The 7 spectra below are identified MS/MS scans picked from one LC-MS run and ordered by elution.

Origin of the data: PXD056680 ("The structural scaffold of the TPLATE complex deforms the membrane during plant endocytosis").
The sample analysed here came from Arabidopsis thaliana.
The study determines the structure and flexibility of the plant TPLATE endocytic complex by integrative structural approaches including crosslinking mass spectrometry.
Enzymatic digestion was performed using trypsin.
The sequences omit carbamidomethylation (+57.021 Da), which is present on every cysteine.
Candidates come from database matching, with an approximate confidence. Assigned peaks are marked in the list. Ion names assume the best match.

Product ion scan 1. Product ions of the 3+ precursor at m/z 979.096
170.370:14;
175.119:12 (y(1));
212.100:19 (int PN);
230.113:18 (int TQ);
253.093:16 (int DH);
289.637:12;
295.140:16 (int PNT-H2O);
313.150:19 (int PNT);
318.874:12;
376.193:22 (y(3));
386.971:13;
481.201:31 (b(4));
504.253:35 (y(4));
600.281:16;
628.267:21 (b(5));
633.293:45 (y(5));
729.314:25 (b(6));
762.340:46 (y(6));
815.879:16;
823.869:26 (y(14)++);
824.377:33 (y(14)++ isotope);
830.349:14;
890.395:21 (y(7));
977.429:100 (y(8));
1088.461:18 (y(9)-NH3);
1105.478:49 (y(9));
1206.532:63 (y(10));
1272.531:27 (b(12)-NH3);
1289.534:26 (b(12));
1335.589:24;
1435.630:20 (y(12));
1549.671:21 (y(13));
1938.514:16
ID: LDHDFTTNNSGSPNTQTQSQEEQNSR
P(correct): 99%
Modified residues: none
Molecular formula: C116H179N39O51
Protein match: AT-hook motif nuclear-localized protein 15 (AHL15, Q9M2S3)
Protein positions: 46-71
Protein's organism: Arabidopsis thaliana
Neutral mass: 2934.266 Da
Order not fixed by the main ion series: L1-D4, T7-S12, T15-Q16, N24-S25

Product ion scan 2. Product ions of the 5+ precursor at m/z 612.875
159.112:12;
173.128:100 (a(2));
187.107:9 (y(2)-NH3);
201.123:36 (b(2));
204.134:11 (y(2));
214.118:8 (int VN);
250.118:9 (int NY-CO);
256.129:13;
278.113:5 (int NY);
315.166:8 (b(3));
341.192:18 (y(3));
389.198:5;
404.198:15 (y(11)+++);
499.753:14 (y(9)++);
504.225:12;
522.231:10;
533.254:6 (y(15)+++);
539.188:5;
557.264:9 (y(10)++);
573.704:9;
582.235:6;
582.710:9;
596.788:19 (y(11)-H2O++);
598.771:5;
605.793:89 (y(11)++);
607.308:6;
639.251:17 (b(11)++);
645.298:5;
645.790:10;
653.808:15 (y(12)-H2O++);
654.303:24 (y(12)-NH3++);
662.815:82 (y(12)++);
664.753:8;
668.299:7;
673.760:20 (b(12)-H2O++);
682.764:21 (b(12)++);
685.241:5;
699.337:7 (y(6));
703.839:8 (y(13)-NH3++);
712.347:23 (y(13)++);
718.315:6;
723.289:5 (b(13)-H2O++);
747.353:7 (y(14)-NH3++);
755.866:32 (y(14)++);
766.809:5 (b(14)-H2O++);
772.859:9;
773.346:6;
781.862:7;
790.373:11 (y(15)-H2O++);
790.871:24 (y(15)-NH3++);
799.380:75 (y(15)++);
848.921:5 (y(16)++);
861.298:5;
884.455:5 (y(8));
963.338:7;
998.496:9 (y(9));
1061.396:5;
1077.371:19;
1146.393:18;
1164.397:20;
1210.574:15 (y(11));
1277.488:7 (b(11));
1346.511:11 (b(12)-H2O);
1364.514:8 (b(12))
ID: TVNYDSHDETDSVSSVNPDNGKDKDHGK
P(correct): 99%
Modified residues: none
Molecular formula: C124H190N38O53
Neutral mass: 3059.339 Da
Order not fixed by the main ion series: T1-V2, Y4-D11, G21-K22, D23-D25, G27-K28

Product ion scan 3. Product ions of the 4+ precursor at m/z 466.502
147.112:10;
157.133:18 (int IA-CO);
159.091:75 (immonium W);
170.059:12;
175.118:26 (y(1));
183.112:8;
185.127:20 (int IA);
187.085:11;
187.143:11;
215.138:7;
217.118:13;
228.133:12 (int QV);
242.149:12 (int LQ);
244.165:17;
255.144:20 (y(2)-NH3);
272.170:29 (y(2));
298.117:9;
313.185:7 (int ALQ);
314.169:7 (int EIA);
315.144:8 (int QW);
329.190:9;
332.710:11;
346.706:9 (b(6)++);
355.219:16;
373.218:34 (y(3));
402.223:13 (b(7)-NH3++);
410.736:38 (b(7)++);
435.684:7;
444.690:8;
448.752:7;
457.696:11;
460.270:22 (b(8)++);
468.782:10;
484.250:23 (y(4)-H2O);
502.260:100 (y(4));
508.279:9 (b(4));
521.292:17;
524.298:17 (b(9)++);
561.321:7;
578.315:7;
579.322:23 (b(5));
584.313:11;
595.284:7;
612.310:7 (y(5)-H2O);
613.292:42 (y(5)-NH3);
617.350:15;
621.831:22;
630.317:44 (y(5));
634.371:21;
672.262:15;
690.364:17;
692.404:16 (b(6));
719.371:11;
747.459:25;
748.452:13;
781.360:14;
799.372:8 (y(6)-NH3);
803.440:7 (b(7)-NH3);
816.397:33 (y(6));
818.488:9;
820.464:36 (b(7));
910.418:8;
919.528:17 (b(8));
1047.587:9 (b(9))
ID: KHEIALQVQWQETPR
P(correct): 99%
Modified residues: none
Molecular formula: C83H131N25O24
Neutral mass: 1861.979 Da
Order not fixed by the main ion series: K1-I4

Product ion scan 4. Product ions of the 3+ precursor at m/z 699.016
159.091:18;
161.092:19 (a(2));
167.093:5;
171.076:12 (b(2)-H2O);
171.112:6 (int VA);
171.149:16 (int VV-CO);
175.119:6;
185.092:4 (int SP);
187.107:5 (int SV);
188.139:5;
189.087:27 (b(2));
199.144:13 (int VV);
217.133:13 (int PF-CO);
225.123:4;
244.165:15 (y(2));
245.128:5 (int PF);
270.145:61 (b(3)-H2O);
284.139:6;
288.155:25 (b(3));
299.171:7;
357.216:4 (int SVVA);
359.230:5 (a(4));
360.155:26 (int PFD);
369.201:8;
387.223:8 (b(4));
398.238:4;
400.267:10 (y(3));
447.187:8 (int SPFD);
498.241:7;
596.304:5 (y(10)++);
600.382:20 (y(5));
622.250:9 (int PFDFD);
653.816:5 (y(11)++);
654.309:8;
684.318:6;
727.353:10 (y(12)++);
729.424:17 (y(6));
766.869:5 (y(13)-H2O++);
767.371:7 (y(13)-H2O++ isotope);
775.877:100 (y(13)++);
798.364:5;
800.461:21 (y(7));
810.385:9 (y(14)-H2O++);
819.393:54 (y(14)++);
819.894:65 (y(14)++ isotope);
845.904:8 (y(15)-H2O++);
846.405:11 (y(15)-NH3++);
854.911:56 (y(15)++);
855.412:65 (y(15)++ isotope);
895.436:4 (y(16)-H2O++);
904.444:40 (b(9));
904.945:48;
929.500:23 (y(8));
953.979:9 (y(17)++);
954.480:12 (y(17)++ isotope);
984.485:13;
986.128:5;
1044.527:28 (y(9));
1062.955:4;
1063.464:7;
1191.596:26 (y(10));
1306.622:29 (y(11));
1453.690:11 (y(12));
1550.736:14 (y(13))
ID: TSVVASPFDFDEAESLRPK
P(correct): 99%
Modified residues: none
Molecular formula: C93H143N23O32
Neutral mass: 2094.026 Da
Order not fixed by the main ion series: T1-S2, S15-L16, P18-K19

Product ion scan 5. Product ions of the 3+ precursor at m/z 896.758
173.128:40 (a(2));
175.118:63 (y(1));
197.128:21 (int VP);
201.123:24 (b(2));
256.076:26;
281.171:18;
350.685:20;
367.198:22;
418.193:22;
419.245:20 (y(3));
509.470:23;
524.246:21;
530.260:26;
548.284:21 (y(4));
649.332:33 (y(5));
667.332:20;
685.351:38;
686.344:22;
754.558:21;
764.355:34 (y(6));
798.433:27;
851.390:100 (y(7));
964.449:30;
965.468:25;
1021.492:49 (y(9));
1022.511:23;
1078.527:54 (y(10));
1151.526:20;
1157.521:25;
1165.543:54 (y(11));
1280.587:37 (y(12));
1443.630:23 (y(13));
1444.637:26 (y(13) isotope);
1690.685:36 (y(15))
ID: TVPVSTSAAAISCYDSGGLSDTEMLR
P(correct): 99%
Modified residues: only the fixed ones
Molecular formula: C111H182N30O43S2
Neutral mass: 2687.252 Da
Order not fixed by the main ion series: T1-V2, P3-I11, S12-C13, G18-L19, M24-L25

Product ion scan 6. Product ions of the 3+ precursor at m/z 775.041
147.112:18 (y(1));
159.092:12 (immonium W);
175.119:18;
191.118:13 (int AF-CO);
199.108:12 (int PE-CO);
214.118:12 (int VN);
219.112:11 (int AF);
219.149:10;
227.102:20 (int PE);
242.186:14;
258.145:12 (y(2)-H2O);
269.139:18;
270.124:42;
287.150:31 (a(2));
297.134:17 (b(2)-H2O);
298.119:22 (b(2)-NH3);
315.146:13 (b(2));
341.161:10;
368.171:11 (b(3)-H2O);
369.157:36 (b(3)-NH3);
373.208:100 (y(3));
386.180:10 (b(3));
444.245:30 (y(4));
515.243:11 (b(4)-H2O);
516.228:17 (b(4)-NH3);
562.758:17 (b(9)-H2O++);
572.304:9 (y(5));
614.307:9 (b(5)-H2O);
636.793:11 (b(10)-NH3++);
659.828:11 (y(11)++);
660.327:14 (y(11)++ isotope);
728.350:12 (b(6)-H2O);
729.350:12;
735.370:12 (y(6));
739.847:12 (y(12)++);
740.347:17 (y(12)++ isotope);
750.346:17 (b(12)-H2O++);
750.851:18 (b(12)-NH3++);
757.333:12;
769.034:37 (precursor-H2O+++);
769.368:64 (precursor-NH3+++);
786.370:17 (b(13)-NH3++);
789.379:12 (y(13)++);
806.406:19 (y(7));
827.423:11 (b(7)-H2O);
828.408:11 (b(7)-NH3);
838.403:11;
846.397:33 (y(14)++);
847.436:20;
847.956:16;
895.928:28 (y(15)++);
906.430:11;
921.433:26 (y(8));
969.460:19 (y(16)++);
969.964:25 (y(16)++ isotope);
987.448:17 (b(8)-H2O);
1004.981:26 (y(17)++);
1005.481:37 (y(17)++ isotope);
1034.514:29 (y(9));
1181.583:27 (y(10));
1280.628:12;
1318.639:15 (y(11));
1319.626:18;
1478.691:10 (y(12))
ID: QWAFVNVCHFLDAYQAPEK
P(correct): 99%
Modified residues: only the fixed ones
Molecular formula: C108H151N27O29S
Neutral mass: 2322.101 Da
Order not fixed by the main ion series: Q1-W2, P17-E18

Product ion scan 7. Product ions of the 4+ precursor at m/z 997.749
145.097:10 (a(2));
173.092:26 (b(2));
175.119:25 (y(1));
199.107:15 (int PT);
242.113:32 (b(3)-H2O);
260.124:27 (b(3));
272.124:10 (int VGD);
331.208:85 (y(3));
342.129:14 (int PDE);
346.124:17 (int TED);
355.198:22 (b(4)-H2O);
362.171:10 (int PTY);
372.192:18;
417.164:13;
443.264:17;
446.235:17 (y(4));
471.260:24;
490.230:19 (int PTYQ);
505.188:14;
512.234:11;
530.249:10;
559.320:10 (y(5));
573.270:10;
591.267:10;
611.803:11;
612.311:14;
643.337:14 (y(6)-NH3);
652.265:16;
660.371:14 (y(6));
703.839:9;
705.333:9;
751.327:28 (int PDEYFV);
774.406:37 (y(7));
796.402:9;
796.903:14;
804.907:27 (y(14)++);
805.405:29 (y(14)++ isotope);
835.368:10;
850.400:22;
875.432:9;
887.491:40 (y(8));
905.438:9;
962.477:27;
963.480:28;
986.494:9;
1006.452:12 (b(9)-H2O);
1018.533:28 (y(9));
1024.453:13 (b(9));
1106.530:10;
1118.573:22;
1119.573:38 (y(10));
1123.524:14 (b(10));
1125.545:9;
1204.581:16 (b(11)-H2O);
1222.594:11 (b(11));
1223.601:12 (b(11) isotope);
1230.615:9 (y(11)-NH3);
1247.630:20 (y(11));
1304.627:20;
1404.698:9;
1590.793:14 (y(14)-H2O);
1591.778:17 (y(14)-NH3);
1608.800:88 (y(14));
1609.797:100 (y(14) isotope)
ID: TASLPDEYFVVLVGDMITEDALPTYQTMINTLDGVR
P(correct): 90%
Modified residues: none
Molecular formula: C177H279N41O59S2
Neutral mass: 3986.967 Da
Order not fixed by the main ion series: T1-A2, L4-F9, L12-L22, P23-Y25, G34-V35